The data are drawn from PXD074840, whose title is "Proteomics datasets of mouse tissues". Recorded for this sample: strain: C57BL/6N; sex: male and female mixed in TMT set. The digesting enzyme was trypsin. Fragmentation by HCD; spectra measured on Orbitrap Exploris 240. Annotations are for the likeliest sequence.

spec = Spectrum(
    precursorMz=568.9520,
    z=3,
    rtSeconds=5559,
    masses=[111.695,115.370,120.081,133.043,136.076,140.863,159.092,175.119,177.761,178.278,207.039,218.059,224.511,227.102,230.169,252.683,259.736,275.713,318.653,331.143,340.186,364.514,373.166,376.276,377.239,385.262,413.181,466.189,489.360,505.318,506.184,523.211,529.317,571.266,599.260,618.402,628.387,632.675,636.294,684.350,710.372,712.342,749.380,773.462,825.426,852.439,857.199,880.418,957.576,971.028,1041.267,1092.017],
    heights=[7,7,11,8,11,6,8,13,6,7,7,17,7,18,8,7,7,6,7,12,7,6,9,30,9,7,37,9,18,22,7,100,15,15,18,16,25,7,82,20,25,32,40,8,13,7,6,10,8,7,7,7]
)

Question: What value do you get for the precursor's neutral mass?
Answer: Neutral mass = 3 × (m/z − 1.00728) = 1703.834 Da.

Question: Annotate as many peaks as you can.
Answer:
y1	175.119
y3	466.189
y4	523.211
y5	636.294
y5++	318.653
y6	749.380
y7	880.418
b3	340.186
b5	712.342
b6	825.426
y4-NH3	506.184
a5	684.350
GC(+57.02) internal	218.059
PE internal	227.102
LGC(+57.02) internal	331.143
WW internal	373.166
PEW internal	413.181
PEWW internal	599.260
Imm-C(cam)	133.043
Imm-W	159.092

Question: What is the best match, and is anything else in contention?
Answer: IPEWWLMILGC(+57.02)MR
Conf.: 99%
Runners-up: nothing close

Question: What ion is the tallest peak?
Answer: m/z: 523.211 | Ion: y4 | Description: the last 4 residues (GCMR), charge 1+

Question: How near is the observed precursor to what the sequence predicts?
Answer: A theoretical m/z of 568.9523 puts the error at -0.5 ppm.